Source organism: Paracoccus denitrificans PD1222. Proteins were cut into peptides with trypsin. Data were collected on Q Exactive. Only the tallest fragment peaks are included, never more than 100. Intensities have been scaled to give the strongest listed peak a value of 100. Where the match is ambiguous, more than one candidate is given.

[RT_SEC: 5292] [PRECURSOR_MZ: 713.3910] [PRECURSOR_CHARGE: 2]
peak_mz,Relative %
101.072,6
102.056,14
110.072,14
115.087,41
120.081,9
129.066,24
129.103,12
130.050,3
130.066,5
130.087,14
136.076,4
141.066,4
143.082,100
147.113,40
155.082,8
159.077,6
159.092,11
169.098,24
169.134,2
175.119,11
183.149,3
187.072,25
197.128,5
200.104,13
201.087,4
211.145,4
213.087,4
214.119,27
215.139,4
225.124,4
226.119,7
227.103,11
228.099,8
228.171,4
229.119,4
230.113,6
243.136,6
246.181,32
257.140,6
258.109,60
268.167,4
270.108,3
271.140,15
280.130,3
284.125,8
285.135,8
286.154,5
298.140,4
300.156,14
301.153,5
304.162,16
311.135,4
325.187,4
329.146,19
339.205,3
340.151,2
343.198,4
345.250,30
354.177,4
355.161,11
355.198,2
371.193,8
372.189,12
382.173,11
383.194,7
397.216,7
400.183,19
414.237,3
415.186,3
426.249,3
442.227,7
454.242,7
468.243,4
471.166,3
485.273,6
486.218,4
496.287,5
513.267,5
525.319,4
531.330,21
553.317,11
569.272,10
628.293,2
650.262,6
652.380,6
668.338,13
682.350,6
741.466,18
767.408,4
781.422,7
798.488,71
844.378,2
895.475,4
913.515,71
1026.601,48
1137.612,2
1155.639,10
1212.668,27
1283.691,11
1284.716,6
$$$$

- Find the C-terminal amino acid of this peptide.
  Lysine [K].

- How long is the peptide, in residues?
  It has 14 residues.

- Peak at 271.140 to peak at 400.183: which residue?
  The peaks are 129.043 apart, matching glutamate (E) with residue mass 129.043.

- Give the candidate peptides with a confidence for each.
  AAAGELDGPLWVVK, 99%

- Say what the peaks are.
  101.07 internal-AG-CO | 102.06 imm. E | 115.09 a2 | 129.07 internal-AG | 129.10 y1-H2O | 130.09 y1-NH3 | 143.08 b2 | 147.11 y1 | 155.08 internal-GP | 159.08 internal-GE-CO | 159.09 imm. W | 183.15 internal-PL-CO | 187.07 internal-GE | 200.10 internal-AAG | 211.15 internal-PL | 214.12 b3 | 215.14 internal-EL-CO | 225.12 internal-EL-H2O | 228.17 y2-H2O | 229.12 internal-LD | 243.14 internal-EL | 246.18 y2 | 258.11 internal-AGE | 268.17 internal-GPL | 270.11 internal-DGP | 271.14 b4 | 286.15 internal-WV | 300.16 internal-GEL | 329.15 internal-AAGE | 345.25 y3 | 371.19 internal-AGEL | 372.19 a5 | 382.17 b5-H2O | 383.19 internal-LDGP | 400.18 b5 | 454.24 internal-GPLW | 485.27 a6 | 513.27 b6 | 531.33 y4 | 628.29 b7 | 741.47 y6 | 798.49 y7 | 913.52 y8 | 1026.60 y9 | 1155.64 y10 | 1212.67 y11 | 1283.69 y12

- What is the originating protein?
  Succinate--CoA ligase [ADP-forming] subunit beta (sucC, A1AZH7), residues 33 to 46.